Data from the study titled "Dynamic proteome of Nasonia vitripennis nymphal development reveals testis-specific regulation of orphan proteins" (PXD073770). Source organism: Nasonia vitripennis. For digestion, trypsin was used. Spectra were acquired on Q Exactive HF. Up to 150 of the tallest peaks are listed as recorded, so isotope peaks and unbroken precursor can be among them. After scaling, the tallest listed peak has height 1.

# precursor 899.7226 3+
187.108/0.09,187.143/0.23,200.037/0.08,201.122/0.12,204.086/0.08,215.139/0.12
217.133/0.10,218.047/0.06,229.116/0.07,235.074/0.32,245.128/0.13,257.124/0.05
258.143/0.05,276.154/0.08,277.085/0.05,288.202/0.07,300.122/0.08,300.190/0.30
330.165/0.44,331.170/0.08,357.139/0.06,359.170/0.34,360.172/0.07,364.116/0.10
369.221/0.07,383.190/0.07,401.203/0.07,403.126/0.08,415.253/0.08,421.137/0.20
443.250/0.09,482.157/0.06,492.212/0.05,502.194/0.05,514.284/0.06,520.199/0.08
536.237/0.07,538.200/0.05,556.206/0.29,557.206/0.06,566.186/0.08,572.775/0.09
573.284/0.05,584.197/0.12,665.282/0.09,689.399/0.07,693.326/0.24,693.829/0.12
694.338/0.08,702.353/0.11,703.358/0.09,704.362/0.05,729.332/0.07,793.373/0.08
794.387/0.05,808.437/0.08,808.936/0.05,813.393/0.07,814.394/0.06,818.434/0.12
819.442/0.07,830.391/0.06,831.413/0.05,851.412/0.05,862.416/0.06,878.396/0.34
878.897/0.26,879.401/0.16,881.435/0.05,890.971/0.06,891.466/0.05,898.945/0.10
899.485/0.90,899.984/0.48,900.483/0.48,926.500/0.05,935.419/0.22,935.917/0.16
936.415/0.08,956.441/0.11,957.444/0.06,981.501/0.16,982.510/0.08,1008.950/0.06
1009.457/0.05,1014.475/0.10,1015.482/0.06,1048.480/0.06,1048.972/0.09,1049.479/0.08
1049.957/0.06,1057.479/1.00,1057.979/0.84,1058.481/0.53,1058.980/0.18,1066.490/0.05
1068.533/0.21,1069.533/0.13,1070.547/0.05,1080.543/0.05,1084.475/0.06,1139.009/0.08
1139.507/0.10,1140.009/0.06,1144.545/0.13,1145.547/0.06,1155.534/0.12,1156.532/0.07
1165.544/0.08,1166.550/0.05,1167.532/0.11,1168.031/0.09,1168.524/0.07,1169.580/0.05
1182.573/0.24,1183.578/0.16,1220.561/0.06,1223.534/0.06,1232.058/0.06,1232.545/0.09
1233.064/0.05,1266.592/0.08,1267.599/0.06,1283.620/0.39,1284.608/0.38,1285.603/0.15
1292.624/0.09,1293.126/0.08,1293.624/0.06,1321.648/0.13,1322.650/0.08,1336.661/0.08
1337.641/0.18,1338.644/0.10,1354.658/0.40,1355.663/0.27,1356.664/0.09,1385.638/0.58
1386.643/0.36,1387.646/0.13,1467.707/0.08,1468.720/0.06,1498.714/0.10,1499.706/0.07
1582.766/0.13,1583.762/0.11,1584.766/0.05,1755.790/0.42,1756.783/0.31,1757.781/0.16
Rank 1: SM[+15.9949]EGYPFNPC[+57.0215]LTEAQYKEMEEK [99%]
Mods: oxidation on M2 and carbamidomethylation on C10; Share of listed intensity explained: 39%; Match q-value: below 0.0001; Precursor neutral mass: 2696.146 Da; Stretches of unproven order: S1-M2, P9-C10, L11-E13, A14-Q15, M19-E20, E21-K22
Matched peaks: [(235.07, "b2"), (258.14, "y2-H2O"), (276.15, "y2"), (357.14, "b4-CH4SO"), (359.17, "int(PFN)"), (360.17, "int(PFN) isotope"), (364.12, "b3"), (403.13, "b4-H2O"), (421.14, "b4"), (520.20, "b5-CH4SO"), (536.24, "y4"), (556.21, "a5"), (557.21, "a5 isotope"), (566.19, "b5-H2O"), (584.20, "b5"), (665.28, "y5"), (729.33, "int(PFNPC[+57.0215]L)"), (793.37, "y6"), (878.40, "y14++"), (878.90, "y14++ isotope"), (879.40, "y14++ 2nd isotope"), (935.42, "y15++"), (935.92, "y15++ isotope"), (936.42, "y15++ 2nd isotope"), (956.44, "y7"), (957.44, "y7 isotope"), (1008.95, "y16++"), (1009.46, "y16++ isotope"), (1048.48, "y17-H2O++"), (1057.48, "y17++"), (1057.98, "y17++ isotope"), (1058.48, "y17++ 2nd isotope"), (1058.98, "y17++ 3rd isotope"), (1066.49, "y8-H2O"), (1139.01, "y18++"), (1139.51, "y18++ isotope"), (1140.01, "y18++ 2nd isotope"), (1155.53, "y9"), (1156.53, "y9 isotope"), (1167.53, "y19++"), (1168.03, "y19++ isotope"), (1168.52, "y19++ 2nd isotope"), (1223.53, "y20-NH3++"), (1498.71, "y12"), (1499.71, "y12 isotope"), (1755.79, "y14"), (1756.78, "y14 isotope"), (1757.78, "y14 2nd isotope")]
Probable co-eluting peptide: TIDIATNSYENTSVLR (2+, m/z 898.96): b2 215.14, y2 288.20, b3 330.17, b4 443.25, b5 514.28, y7 818.43, y8 981.50, y9 1068.53, y10 1182.57, y11 1283.62, y12 1354.66, y14 1582.77